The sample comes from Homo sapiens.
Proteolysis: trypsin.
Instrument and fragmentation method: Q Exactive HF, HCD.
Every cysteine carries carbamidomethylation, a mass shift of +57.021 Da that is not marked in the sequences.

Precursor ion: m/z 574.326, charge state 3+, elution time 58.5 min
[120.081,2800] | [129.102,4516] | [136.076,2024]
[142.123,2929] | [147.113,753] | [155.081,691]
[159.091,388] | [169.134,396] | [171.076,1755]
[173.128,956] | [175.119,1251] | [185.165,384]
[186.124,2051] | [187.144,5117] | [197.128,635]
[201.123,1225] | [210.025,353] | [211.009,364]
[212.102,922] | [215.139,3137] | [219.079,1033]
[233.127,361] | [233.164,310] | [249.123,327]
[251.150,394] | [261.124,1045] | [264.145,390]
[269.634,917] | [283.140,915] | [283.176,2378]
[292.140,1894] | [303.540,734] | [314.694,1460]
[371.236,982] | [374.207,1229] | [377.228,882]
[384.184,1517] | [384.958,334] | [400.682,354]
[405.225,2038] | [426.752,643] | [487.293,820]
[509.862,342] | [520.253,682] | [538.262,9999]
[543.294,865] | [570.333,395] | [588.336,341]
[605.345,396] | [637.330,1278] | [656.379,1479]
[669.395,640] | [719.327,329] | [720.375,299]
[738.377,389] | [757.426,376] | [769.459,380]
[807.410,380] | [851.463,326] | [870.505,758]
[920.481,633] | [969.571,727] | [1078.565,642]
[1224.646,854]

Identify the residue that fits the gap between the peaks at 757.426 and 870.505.
Peak-to-peak difference 113.079; matches leucine or isoleucine (L/I), residue mass 113.084.

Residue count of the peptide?
It has 16 residues.

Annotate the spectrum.
136.076 Imm-Y, 155.081 internal PG, 173.128 internal TV-CO, 186.124 internal GK, 187.144 a2, 197.128 b2-H2O, 201.123 internal TV, 212.102 y4-H2O 2+, 215.139 b2, 233.127 internal PY-CO, 251.150 internal HL, 261.124 internal PY, 269.634 y5 2+, 283.176 internal PGK, 292.140 internal PGH, 374.207 internal PYI, 384.184 y3, 405.225 internal PGHL, 426.752 b8-H2O 2+, 487.293 internal PYIL, 520.253 y5-H2O, 538.262 y5, 543.294 internal PGKPY, 588.336 internal PYILT, 637.330 y6, 656.379 internal PGKPYI, 669.395 b13 2+, 738.377 y7, 757.426 b7, 851.463 y8, 870.505 b8

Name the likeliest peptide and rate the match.
ITPGKPYILTVPGHLD, 99%

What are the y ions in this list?
y3, y5, y6, y7 and y8.